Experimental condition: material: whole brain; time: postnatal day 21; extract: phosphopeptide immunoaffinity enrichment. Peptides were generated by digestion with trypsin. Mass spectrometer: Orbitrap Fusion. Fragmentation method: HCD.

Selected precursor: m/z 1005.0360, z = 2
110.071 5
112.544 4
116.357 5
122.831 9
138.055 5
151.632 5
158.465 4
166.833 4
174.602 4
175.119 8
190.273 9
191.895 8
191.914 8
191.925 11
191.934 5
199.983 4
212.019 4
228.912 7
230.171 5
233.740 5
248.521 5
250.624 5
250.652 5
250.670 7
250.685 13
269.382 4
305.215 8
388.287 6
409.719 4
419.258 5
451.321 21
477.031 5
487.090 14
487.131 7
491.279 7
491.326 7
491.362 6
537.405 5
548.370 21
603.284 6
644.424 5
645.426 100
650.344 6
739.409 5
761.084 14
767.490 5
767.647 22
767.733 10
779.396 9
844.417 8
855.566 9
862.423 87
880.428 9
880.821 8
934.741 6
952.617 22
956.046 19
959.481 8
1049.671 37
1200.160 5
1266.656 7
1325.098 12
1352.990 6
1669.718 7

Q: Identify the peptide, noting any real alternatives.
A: [TMTpro]-NSGSET[Phospho]PPPLPPK[TMTpro]
Reliability: 99%

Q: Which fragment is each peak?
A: 305.22 is tag ion, 419.26 is b1, 451.32 is y1, 548.37 is y2, 645.43 is y3, 650.34 is b4, 855.57 is y5, 862.42 is b6-H3PO4, 952.62 is y6, 956.05 is p-H3PO4^2+, 959.48 is b7-H3PO4, 1049.67 is y7

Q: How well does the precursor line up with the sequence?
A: m/z (calc) = 1005.0337; error = +2.3 ppm.

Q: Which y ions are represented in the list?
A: y1, y2, y3, y5, y6 and y7.

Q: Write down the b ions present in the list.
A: b1 and b4.